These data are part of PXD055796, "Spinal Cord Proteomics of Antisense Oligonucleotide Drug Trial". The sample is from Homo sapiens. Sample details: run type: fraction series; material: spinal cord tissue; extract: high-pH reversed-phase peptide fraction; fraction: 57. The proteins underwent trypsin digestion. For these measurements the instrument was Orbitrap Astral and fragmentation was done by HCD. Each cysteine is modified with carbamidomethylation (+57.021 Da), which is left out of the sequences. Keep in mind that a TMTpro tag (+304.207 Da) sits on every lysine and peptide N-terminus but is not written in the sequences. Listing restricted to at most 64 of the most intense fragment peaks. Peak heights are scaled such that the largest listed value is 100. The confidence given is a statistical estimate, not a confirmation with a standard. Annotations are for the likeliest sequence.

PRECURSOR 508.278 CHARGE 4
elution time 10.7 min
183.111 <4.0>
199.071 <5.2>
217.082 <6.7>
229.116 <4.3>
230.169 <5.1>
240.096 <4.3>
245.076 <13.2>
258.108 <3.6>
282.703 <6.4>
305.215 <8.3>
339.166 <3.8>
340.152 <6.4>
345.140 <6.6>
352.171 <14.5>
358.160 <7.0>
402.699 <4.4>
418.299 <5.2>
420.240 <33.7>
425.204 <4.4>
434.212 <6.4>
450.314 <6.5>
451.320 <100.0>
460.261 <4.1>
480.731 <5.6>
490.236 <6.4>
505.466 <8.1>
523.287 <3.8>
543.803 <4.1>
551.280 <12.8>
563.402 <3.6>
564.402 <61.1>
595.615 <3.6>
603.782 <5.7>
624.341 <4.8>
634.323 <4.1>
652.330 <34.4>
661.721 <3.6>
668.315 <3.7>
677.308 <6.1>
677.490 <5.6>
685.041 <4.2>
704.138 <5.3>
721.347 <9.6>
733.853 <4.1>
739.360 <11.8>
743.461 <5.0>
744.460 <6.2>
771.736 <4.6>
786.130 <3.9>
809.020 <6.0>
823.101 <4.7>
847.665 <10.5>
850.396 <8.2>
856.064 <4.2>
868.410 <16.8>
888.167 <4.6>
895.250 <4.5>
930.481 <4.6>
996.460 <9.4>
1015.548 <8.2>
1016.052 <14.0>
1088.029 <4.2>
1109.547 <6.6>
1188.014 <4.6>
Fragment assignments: 451.320 -> y1, 564.402 -> y2, 282.703 -> y2^2, 677.490 -> y3, 420.240 -> b1, 551.280 -> b2, 652.330 -> b3, 739.360 -> b4, 868.410 -> b5, 996.460 -> b6, 1109.547 -> b7, 634.323 -> b3-H2O, 721.347 -> b4-H2O, 850.396 -> b5-H2O, 523.287 -> a2, 624.341 -> a3, 1015.548 -> precursor^2, 199.071 -> int. SE-H2O, 217.082 -> int. SE, 229.116 -> int. LD, 240.096 -> int. EQ-H2O, 245.076 -> int. DE, 258.108 -> int. EQ, 340.152 -> int. LDE-H2O, 345.140 -> int. SEQ, 358.160 -> int. LDE, 305.215 -> whole tag, 1016.052 -> precursor^2 isotope
Sequence: DMTSEQLDEILK
How sure: confident
Formula: C75[13C]14H150N16[15N]4O30S | Monoisotopic mass: 2029.0899 Da | Matched intensity: 69% | Bond coverage: 10 of 11 | Taxon: Homo sapiens | Order not fixed by the main ion series: D8-E9